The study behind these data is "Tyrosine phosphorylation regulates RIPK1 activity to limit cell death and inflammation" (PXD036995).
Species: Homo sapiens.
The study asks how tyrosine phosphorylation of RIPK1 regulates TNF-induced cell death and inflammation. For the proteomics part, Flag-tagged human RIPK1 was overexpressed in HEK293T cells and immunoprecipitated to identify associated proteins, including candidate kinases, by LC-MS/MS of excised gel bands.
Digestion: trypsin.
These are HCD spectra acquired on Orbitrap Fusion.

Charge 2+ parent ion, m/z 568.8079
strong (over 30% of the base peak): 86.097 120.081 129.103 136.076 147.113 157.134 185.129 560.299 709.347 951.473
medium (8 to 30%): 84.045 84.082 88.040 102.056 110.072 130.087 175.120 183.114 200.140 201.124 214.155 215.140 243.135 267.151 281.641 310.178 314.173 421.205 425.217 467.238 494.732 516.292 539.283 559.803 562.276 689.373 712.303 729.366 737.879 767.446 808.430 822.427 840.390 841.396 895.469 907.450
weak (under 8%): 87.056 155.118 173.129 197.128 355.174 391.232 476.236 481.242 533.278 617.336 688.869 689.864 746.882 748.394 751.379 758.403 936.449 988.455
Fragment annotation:
147.11: y1
391.23: y3
748.39: y6
895.47: y7
129.10: y1-H2O
130.09: y1-NH3
729.37: b6-NH3
214.16: a2
559.80: parent-H2O 2+
560.30: parent-NH3 2+
84.05: Q-NH3 immonium
84.08: K-NH3 immonium
86.10: L/I immonium
87.06: N immonium
88.04: D immonium
120.08: F immonium
Best candidate: QLFKDNPFK (moderate, 75%); AIELFHSYR with an M+1 precursor (very low, 10%)
The evidence is split between these peptides.
Observed mass: 1135.601 Da